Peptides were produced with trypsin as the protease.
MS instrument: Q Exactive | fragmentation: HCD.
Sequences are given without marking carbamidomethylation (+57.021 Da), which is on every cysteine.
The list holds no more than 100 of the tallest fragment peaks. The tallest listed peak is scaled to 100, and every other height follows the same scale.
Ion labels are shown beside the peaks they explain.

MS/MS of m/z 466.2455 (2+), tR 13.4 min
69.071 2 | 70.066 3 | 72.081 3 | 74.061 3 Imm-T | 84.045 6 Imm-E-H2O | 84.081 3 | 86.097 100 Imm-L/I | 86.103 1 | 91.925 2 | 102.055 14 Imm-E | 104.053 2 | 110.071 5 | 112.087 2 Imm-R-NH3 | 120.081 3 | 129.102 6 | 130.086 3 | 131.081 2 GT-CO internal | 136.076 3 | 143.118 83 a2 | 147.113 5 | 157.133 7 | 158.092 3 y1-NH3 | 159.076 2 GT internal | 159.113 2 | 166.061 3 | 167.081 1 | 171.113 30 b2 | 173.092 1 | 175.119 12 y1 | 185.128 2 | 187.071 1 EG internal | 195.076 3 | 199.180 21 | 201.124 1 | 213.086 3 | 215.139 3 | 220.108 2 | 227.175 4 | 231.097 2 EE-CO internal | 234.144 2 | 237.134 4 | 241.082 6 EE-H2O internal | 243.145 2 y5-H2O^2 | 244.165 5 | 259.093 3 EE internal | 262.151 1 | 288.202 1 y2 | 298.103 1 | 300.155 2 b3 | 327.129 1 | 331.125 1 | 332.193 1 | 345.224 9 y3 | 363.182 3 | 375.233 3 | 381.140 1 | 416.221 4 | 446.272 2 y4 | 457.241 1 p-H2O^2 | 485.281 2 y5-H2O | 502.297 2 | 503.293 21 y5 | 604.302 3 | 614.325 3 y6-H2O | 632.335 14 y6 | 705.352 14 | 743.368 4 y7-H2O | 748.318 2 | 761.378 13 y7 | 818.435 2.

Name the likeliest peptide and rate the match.
GLEEGTGLR
Match probability: 99%
Other candidates: n/a

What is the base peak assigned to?
m/z 86.097, ion Imm-L/I, the immonium ion of leucine or isoleucine.